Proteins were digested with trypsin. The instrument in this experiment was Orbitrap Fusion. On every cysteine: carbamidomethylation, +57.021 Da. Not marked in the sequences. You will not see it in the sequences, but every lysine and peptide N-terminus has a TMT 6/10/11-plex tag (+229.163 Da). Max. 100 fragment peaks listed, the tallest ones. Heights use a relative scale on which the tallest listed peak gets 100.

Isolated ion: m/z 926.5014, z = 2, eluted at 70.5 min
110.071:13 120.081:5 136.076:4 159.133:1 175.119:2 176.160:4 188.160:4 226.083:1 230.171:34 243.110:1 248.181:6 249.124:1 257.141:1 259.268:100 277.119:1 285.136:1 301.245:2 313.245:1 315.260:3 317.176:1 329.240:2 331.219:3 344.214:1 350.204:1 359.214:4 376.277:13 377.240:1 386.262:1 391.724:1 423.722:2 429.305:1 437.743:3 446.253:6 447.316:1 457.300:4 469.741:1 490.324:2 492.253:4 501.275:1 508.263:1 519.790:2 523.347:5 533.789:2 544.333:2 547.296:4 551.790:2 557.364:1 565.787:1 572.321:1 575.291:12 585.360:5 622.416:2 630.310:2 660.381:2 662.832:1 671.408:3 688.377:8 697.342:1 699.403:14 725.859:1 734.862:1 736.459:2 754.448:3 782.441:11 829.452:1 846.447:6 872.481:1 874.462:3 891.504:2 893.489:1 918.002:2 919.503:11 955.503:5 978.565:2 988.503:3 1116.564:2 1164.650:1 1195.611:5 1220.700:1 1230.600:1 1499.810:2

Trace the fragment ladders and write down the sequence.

Precursor m/z 926.5014, charge 2+, neutral mass 1850.988 Da.

y series, read from the C-terminus, beginning at water plus a proton (19.018):
y1 376.277: +357.259 = K(+229.16)
y2 523.347: +147.070 = F
y3 622.416: +99.069 = V
y4 736.459: +114.043 = N
y6 978.565: +242.106 = maybe N + Q; order not shown
y7 1164.650: +186.085 = W
Remaining mass between the last y ion and MH+: 687.35 = a gap that this step does not resolve

Starting from a proton (1.007), the b series reads from the N-terminus:
b1 359.214: +358.207 = E with the terminal +229.16
b2 446.253: +87.039 = S
b3 575.291: +129.038 = E
b4 688.377: +113.086 = L/I
b5 874.462: +186.085 = W
b6 988.503: +114.041 = N
b7 1116.564: +128.061 = Q
b8 1230.600: +114.036 = N
Remainder from the last b ion to MH+ minus water: 603.38 = a gap that this step does not resolve

The matching peptide is ESELWNQNVFK; 1850.993 Da is its calculated mass. Telling L from I takes more than these masses.

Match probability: 0.99
Ions assigned:
376.277 → y1+
523.347 → y2+
622.416 → y3+
736.459 → y4+
978.565 → y6+
1164.650 → y7+
359.214 → b1+
446.253 → b2+
575.291 → b3+
688.377 → b4+
874.462 → b5+
988.503 → b6+
1116.564 → b7+
1230.600 → b8+
331.219 → a1+
547.296 → a3+
660.381 → a4+
918.002 → p-NH3++
120.081 → F immonium
230.171 → intact tag